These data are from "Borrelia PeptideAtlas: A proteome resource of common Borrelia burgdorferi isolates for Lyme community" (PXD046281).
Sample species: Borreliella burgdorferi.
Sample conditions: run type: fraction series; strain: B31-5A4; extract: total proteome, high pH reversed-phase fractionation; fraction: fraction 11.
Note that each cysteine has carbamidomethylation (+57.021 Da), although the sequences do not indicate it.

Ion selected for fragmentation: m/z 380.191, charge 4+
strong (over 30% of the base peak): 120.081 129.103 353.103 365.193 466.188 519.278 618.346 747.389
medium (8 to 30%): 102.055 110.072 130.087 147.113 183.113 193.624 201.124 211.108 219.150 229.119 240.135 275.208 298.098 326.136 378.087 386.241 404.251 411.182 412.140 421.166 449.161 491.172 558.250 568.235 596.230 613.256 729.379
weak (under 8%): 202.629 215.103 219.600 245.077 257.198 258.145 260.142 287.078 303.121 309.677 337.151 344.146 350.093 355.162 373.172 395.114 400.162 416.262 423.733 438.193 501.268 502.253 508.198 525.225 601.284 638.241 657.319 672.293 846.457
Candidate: NCHIFVEVDEKK (confidence 0.99)
Modified residues: only the fixed ones; Theoretical neutral mass: 1516.7344 Da; Intensity explained: 73%; Precursor neutral mass: 1516.735 Da
Peak annotations: immonium E at 102.055; immonium H at 110.072; immonium F at 120.081; y1-H2O at 129.103; y1-NH3 at 130.087; y1 at 147.113; y3-H2O^2 at 193.624; internal VE-CO at 201.124; y3^2 at 202.629; internal VE-H2O at 211.108; internal VD at 215.103; internal VE at 229.119; internal EK-H2O at 240.135; internal DE at 245.077; y2-H2O at 257.198; internal EK at 258.145; y4^2 at 260.142; y2 at 275.208; internal CH at 298.098; y5^2 at 309.677; internal EVD-H2O at 326.136; internal EVD at 344.146; internal DEK-H2O at 355.162; y6-H2O^2 at 365.193; internal DEK at 373.172; y3-H2O at 386.241; b3-NH3 at 395.114; y3 at 404.251; internal CHI at 411.182; b3 at 412.140; y7^2 at 423.733; y4-H2O at 501.268; y4-NH3 at 502.253; b4-NH3 at 508.198; y4 at 519.278; b4 at 525.225; internal CHIF at 558.250; y5 at 618.346; b5 at 672.293; y6-H2O at 729.379; y6 at 747.389; y7 at 846.457